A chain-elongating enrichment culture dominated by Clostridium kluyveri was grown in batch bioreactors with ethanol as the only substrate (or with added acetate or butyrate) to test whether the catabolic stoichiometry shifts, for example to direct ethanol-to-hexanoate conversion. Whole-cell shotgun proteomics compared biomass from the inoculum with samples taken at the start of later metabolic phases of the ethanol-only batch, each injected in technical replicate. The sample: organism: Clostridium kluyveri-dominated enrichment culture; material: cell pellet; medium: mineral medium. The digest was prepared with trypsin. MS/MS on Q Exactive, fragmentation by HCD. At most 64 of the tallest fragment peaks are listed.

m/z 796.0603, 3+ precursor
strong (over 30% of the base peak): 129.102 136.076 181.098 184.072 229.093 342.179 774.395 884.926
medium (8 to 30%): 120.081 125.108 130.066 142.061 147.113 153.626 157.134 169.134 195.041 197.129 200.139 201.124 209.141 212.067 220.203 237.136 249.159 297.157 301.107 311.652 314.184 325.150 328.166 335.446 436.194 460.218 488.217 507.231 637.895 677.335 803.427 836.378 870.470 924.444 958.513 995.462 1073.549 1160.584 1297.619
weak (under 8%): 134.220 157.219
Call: NNIYIPTLC[Carbamidomethyl]HSDALPGLATC[Carbamidomethyl]R
Confidence: confident, 99%
Lower-ranked matches: none close
PTMs: carbamidomethylation on C9 and carbamidomethylation on C20; Elemental formula: C102H164N30O32S2; Calculated monoisotopic mass: 2385.1569 Da; Intensity explained: 50%
Assignments:
136.076,Y immonium
212.067,b2-NH3+
229.093,b2+
314.184,a3+
325.150,b3-NH3+
342.179,b3+
436.194,y3+
488.217,b4-NH3+
507.231,y4+
677.335,y6+
774.395,y7+
884.926,y16++
958.513,y9+
1073.549,y10+
1160.584,y11+
1297.619,y12+